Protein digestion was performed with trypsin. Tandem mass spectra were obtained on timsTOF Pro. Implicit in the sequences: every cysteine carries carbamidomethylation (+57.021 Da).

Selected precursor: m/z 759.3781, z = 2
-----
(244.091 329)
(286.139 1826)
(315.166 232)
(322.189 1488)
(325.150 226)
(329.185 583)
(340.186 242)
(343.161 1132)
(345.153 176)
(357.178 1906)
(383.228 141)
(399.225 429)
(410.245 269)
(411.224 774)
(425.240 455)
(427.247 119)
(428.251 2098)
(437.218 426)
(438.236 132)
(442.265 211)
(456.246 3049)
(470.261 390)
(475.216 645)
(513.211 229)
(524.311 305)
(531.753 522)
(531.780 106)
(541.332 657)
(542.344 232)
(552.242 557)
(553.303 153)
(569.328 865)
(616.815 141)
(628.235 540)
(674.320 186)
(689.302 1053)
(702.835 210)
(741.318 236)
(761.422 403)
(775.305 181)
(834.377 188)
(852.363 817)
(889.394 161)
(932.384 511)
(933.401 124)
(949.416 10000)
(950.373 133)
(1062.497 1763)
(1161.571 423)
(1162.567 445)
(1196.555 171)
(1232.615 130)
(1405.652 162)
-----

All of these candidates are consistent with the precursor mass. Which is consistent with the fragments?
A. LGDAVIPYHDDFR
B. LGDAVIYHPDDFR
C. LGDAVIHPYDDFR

A, i.e. LGDAVIPYHDDFR. b and y ions that find a matching peak: 19 for A, 17 for B and 17 for C.

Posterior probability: 99%
Identified fragments: {"244.091": "int. GDA", "286.139": "b3", "322.189": "y2", "329.185": "a4", "343.161": "int. GDAV", "357.178": "b4", "399.225": "int. DAVI", "428.251": "a5", "437.218": "y3", "438.236": "b5-H2O", "456.246": "b5", "475.216": "y7^2", "513.211": "int. PYHD", "531.753": "y8^2", "541.332": "a6", "552.242": "y4", "569.328": "b6", "616.815": "y10^2", "628.235": "int. PYHDD", "674.320": "y11^2", "689.302": "y5", "702.835": "y12^2", "775.305": "int. PYHDDF", "852.363": "y6", "932.384": "y7-NH3", "949.416": "y7", "1062.497": "y8", "1161.571": "y9", "1162.567": "y9 isotope", "1196.555": "b11", "1232.615": "y10"}